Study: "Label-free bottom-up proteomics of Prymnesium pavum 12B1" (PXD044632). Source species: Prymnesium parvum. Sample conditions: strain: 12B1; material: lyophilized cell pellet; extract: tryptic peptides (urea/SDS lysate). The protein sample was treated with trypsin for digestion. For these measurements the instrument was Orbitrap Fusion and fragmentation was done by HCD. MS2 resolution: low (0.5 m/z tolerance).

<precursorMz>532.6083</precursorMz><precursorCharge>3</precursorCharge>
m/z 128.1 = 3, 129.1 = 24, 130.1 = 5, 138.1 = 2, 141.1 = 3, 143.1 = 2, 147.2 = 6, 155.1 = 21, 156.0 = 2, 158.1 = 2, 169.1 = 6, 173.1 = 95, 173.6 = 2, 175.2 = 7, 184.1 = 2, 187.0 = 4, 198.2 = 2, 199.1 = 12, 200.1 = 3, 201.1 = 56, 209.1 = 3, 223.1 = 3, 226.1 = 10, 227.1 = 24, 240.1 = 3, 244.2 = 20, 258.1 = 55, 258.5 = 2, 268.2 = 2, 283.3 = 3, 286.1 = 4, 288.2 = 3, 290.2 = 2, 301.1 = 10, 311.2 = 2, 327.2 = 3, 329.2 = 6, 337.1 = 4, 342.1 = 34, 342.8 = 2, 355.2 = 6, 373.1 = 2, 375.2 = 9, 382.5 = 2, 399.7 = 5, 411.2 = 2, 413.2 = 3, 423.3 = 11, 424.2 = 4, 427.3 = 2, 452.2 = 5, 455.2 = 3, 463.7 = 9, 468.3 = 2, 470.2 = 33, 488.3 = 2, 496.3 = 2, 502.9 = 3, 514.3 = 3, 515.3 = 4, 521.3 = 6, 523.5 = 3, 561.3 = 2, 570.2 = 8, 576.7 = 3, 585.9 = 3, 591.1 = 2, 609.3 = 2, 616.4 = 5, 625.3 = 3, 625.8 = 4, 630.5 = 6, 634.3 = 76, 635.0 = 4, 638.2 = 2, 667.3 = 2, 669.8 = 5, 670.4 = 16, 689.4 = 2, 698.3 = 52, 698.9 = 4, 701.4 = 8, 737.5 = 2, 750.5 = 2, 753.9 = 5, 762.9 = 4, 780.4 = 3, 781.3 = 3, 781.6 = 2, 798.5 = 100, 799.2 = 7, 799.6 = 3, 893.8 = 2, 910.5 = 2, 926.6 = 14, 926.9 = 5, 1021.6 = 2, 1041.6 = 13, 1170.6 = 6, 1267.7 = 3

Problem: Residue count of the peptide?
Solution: Peptide length = 15 residues.

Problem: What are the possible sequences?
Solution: AEGAPEDKPAVRPMK (confidence 95%); else AEGAPEDKPAVRMPK (confidence 5%)
The peaks leave doubt about the order of one residue pair.

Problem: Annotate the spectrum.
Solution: 129.1: y1-H2O | 147.2: y1 | 173.1: a2 | 201.1: b2 | 258.1: b3 | 301.1: a4 | 311.2: b4-H2O | 329.2: b4 | 375.2: y3 | 423.3: y11³⁺ | 463.7: y8²⁺ | 514.3: y4-NH3 | 585.9: y10²⁺ | 630.5: y5 | 634.3: y11²⁺ | 698.3: y13²⁺ | 701.4: y6 | 762.9: y14²⁺ | 780.4: b8-H2O | 798.5: y7 | 926.6: y8 | 1041.6: y9 | 1170.6: y10 | 1267.7: y11

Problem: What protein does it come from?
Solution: ADP,ATP carrier protein (AB1Y20_022401, A0AB34JJH5), residues 59 to 73.

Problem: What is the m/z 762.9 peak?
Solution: The peak at m/z 762.9 comes from y14²⁺, that is, the last 14 residues (EGAPEDKPAVRPMK), charge 2+.